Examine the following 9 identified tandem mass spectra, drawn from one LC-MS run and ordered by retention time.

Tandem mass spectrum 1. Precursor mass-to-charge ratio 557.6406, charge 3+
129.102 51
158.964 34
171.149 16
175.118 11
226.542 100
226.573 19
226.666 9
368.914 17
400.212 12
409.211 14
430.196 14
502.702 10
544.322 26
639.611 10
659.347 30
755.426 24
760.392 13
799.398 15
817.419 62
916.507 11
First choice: VVKEVEAVGTDSGRPK - 0.90
Mass error: +0.0 ppm
From protein: Peptidyl-prolyl cis-trans isomerase (FOMPIDRAFT_1024852, S8F8E9)
Stretches of unproven order: V1-A7, S12-K16
Annotated peaks: 544.322 -> y5 | 659.347 -> y6 | 760.392 -> y7 | 817.419 -> y8 | 409.211 -> y8^2 | 755.426 -> b7 | 129.102 -> y1-H2O | 799.398 -> y8-H2O | 400.212 -> y8-H2O^2 | 171.149 -> a2

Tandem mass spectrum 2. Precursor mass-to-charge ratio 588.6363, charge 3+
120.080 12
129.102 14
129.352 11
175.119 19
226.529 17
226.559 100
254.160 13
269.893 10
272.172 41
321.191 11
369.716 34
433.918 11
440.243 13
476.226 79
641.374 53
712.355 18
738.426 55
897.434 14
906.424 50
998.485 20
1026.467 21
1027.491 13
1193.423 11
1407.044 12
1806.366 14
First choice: RPWASNANEPPAGQLR - 0.90
Mass error: +0.4 ppm
From protein: Beta-hexosaminidase (FOMPIDRAFT_1049856, S8E6K6)
Stretches of unproven order: R1-P2, A4-N6, A7-N8, P11-L15
Annotated peaks: 175.119 -> y1 | 641.374 -> y6 | 321.191 -> y6^2 | 738.426 -> y7 | 369.716 -> y7^2 | 254.160 -> b2 | 440.243 -> b3 | 712.355 -> b6 | 897.434 -> b8 | 1026.467 -> b9 | 998.485 -> a9

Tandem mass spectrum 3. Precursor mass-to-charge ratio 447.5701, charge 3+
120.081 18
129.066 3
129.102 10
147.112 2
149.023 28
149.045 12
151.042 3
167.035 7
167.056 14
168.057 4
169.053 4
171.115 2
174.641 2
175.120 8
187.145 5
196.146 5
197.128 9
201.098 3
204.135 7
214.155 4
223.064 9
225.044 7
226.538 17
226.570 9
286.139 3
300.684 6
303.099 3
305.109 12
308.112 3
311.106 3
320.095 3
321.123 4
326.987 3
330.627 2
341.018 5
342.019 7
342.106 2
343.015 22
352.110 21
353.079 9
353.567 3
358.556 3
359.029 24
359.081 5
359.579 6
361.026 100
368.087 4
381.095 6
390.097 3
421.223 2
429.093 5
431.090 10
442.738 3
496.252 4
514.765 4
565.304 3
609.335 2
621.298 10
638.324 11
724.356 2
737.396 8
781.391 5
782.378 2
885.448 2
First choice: QIAGSFVYRDGK - 0.90
Mass error: +0.0 ppm
From protein: Rab GDP dissociation inhibitor (FOMPIDRAFT_1022074, S8G0J5)
Stretches of unproven order: Q1-A3, G4-S5, Y8-D10
Annotated peaks: 147.112 -> y1 | 204.135 -> y2 | 638.324 -> y5 | 737.396 -> y6 | 442.738 -> y7^2 | 514.765 -> y9^2 | 129.102 -> y1-H2O | 621.298 -> y5-NH3 | 214.155 -> a2 | 120.081 -> Imm-F

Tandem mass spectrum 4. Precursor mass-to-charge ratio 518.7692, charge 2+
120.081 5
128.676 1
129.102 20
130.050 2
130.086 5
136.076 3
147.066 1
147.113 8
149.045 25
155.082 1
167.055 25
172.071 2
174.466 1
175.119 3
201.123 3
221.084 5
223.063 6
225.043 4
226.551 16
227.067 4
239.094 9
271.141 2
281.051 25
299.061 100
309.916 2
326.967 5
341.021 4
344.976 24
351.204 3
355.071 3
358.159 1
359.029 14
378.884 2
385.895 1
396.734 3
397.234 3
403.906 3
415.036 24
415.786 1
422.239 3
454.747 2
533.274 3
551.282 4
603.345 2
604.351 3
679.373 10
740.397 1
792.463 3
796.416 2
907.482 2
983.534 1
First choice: (ac)-SDIKEAGFK - 0.90
Mass error: +0.2 ppm
From protein: SCP2 domain-containing protein (FOMPIDRAFT_1029896, S8FIZ7)
Stretches of unproven order: G7-F8
Annotated peaks: 147.113 -> y1 | 351.204 -> y3 | 422.239 -> y4 | 551.282 -> y5 | 679.373 -> y6 | 792.463 -> y7 | 396.734 -> y7^2 | 907.482 -> y8 | 130.050 -> b1 | 358.159 -> b3 | 129.102 -> y1-H2O | 130.086 -> y1-NH3 | 533.274 -> y5-H2O | 227.067 -> b2-H2O | 120.081 -> Imm-F

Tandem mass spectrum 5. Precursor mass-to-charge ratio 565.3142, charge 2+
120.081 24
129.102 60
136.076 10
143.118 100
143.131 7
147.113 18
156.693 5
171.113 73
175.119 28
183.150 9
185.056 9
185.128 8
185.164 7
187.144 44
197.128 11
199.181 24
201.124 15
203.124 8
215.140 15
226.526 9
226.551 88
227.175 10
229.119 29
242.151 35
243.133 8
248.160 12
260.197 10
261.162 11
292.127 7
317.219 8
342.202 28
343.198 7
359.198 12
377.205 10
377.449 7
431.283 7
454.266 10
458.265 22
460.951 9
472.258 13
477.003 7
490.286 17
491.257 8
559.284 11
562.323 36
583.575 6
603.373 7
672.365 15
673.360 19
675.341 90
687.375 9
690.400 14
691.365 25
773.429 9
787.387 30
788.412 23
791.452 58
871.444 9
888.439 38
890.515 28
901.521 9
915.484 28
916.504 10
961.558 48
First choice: LDLLPSSTQR - 0.98
Mass error: -0.0 ppm
From protein: Cytoskeleton assembly control protein (FOMPIDRAFT_1144834, S8EA64)
Stretches of unproven order: L1-D2, P5-S6, S7-Q9
Annotated peaks: 175.119 -> y1 | 491.257 -> y4 | 675.341 -> y6 | 229.119 -> b2 | 342.202 -> b3 | 201.124 -> a2

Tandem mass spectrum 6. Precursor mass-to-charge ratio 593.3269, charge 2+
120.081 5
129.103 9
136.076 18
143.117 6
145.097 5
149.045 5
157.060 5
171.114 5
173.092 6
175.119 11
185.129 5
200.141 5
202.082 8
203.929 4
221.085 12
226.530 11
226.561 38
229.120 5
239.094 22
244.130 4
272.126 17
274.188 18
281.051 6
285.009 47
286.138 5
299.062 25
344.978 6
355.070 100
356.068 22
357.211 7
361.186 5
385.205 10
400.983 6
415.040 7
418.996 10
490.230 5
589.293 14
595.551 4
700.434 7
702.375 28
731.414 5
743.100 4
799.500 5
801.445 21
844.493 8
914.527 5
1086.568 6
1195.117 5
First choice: VGDLVIVEADR - 0.99
Mass error: -0.7 ppm
Stretches of unproven order: G2-D3, A9-D10
Annotated peaks: 175.119 -> y1 | 361.186 -> y3 | 490.230 -> y4 | 589.293 -> y5 | 702.375 -> y6 | 801.445 -> y7 | 914.527 -> y8 | 1086.568 -> y10 | 272.126 -> b3 | 385.205 -> b4 | 129.103 -> a2 | 244.130 -> a3 | 357.211 -> a4 | 286.138 -> int. GDL

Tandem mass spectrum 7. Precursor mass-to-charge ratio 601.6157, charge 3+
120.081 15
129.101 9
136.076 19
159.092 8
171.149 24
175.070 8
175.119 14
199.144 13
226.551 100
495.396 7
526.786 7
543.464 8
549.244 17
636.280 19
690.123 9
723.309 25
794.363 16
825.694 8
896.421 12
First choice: VVDWHAGMLASSGGMER - 0.90
Mass error: +0.7 ppm
From protein: Transcription factor (FOMPIDRAFT_1038218, S8DUM3)
Stretches of unproven order: D3-M8, L9-A10, G13-E16
Annotated peaks: 175.119 -> y1 | 549.244 -> y5 | 636.280 -> y6 | 723.309 -> y7 | 199.144 -> b2 | 896.421 -> b8 | 171.149 -> a2 | 159.092 -> Imm-W

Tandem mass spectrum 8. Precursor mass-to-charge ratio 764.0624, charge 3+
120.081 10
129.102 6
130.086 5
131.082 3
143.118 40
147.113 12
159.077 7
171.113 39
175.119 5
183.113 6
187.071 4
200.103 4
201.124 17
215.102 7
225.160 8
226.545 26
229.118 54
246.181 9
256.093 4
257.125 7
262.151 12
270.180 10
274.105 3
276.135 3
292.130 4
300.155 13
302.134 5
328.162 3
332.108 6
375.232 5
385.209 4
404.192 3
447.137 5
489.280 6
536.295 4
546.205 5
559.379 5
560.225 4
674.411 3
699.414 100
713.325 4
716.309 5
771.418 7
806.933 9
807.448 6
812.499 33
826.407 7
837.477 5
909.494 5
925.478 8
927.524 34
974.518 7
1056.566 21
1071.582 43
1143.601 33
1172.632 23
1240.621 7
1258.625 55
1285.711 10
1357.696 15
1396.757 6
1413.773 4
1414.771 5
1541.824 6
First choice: LDASSGFAGAQITPHYDSLLVK - 0.99
Mass error: +0.5 ppm
Stretches of unproven order: L1-D2, S4-F7, G9-A10, S18-L20
Annotated peaks: 147.113 -> y1 | 246.181 -> y2 | 559.379 -> y5 | 674.411 -> y6 | 837.477 -> y7 | 974.518 -> y8 | 1071.582 -> y9 | 536.295 -> y9^2 | 1172.632 -> y10 | 1285.711 -> y11 | 1413.773 -> y12 | 1541.824 -> y14 | 771.418 -> y14^2 | 806.933 -> y15^2 | 229.118 -> b2 | 300.155 -> b3 | 129.102 -> y1-H2O | 130.086 -> y1-NH3 | 1396.757 -> y12-NH3 | 201.124 -> a2 | 200.103 -> int. AGA | 256.093 -> int. DAS-H2O | 257.125 -> int. GAQ | 274.105 -> int. DAS | 276.135 -> int. GFA | 292.130 -> int. SGF | 328.162 -> int. AGAQ | 713.325 -> int. PHYDSL | 120.081 -> Imm-F | 1414.771 -> y12 13C
Probable second peptide in the scan: GIVDSEDLPLNISR, charge 2, m/z 764.40; its peaks: 171.113 -> b2 | 175.119 -> y1 | 262.151 -> y2 | 270.180 -> b3 | 375.232 -> y3 | 385.209 -> b4 | 489.280 -> y4 | 699.414 -> y6 | 716.309 -> b7 | 812.499 -> y7 | 927.524 -> y8 | 1056.566 -> y9 | 1143.601 -> y10 | 1258.625 -> y11 | 1357.696 -> y12

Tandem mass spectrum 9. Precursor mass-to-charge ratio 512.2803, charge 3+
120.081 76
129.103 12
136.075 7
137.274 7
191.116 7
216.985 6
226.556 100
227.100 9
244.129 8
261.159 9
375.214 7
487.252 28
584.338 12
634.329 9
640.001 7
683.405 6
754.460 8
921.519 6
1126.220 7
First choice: GGIKDLVAFFPENK - 0.90
Mass error: -0.0 ppm
From protein: W2 domain-containing protein (FOMPIDRAFT_1021680, S8EL27)
Stretches of unproven order: G1-L6, P11-E12, N13-K14
Annotated peaks: 261.159 -> y2 | 487.252 -> y4 | 244.129 -> y4^2 | 634.329 -> y5 | 584.338 -> b6 | 683.405 -> b7 | 754.460 -> b8 | 129.103 -> y1-H2O | 120.081 -> Imm-F

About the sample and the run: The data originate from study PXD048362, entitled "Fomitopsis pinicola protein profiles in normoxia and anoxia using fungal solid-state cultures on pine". Taxon: Fomitopsis pinicola. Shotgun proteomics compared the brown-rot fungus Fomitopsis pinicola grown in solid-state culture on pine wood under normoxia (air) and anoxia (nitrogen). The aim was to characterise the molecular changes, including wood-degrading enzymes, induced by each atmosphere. Proteins were proteolysed with trypsin. Measured on Orbitrap Exploris 480.